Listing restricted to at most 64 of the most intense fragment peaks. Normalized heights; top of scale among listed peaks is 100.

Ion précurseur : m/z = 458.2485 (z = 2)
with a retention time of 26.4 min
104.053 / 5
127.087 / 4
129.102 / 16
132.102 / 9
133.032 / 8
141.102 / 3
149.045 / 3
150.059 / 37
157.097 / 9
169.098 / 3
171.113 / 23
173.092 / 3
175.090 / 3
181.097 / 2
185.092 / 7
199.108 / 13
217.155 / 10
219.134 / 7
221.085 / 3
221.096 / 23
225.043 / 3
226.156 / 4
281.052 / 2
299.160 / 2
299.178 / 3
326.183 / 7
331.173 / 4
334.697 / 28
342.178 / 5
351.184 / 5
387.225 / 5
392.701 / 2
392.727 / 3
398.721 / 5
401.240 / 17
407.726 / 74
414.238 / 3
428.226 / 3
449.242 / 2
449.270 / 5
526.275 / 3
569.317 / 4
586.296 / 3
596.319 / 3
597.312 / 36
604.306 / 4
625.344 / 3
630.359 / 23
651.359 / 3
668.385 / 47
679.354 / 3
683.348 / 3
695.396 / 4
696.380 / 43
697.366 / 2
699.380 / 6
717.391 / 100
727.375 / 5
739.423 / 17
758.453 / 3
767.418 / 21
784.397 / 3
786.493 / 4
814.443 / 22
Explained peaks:
- 132.102: y1
- 219.134: y2
- 387.225: y4
- 630.359: y6
- 717.391: y7
- 814.443: y8
- 407.726: y8++
- 199.108: b2
- 697.366: b7
- 784.397: b8
- 392.701: b8++
- 699.380: y7-H2O
- 398.721: y8-H2O++
- 181.097: b2-H2O
- 679.354: b7-H2O
- 171.113: a2
- 449.242: precursor-H2O++
- 141.102: internal PA-CO
- 157.097: internal PS-CO
- 169.098: internal PA
- 185.092: internal PS
- 331.173: internal SSR
- 428.226: internal PSSR
- 596.319: internal PSSRPA
Candidate sequences: {"TPSSRPASL": 0.99}
Mods: none | Calculated mass: 914.4821 Da | Precursor mass error: +0.3 ppm | Explained intensity: 45% | Protein: Ubiquitin-like protein 7 (UBL7, Q96S82) | Taxon: Homo sapiens | Precursor neutral mass: 914.482 Da | Residues the ladder does not order: S4-R5, P6-A7

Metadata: Source species: Homo sapiens. Experimental condition: clinical group: metastatic ovarian cancer; extract: HLA class I immunopeptidome. Sample preparation did not include digestion with a protease. For these measurements the instrument was Orbitrap Eclipse and fragmentation was done by HCD.